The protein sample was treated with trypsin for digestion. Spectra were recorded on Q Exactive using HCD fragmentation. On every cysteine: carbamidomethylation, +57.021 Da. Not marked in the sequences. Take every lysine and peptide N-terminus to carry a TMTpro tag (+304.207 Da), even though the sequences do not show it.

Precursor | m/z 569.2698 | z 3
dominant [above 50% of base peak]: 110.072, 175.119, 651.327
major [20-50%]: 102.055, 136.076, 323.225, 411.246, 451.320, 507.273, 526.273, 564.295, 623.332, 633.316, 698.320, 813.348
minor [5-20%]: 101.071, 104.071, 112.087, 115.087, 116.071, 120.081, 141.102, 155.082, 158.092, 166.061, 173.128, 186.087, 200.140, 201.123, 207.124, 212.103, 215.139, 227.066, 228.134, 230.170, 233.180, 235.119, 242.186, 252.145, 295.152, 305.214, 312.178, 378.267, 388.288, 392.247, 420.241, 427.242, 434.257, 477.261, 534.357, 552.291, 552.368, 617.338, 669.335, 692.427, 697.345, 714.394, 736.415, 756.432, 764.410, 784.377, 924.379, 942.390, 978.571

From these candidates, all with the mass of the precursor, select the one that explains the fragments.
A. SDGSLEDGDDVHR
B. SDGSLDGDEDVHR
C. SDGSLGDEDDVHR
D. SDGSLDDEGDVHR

A; SDGSLEDGDDVHR. Matching b and y ions: 12 for A, 10 for B, 10 for C and 10 for D.

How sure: 0.99
Assigned peaks: y1 at 175.119, y2 at 312.178, y3 at 411.246, y4 at 526.273, y6 at 698.320, y7 at 813.348, y8 at 942.390, b1 at 392.247, b2 at 507.273, b3 at 564.295, b4 at 651.327, b5 at 764.410, y1-NH3 at 158.092, y2-NH3 at 295.152, y8-H2O at 924.379, b4-H2O at 633.316, a4 at 623.332, a5 at 736.415, internal SL-CO at 173.128, internal SL at 201.123, immonium E at 102.055, immonium H at 110.072, immonium R-NH3 at 112.087, tag ion at 305.214